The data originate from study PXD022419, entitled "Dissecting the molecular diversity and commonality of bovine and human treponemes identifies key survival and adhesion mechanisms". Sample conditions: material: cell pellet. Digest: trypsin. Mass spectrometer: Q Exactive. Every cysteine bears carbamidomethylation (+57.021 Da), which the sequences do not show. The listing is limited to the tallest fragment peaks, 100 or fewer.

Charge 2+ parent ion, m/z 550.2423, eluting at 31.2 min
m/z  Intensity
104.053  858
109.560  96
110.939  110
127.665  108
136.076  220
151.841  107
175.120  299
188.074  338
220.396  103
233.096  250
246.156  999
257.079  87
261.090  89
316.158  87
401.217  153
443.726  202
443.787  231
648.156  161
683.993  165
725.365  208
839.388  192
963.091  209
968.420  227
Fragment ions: {"y1+": 175.120, "y2+": 246.156, "y7+": 839.388, "y8+": 968.420, "b2+": 261.090, "a2+": 233.096, "immonium M": 104.053, "immonium Y": 136.076}
Peptide: MEDYTVDAR
P(correct): 99%
Next best: none found
Explained intensity: 57%
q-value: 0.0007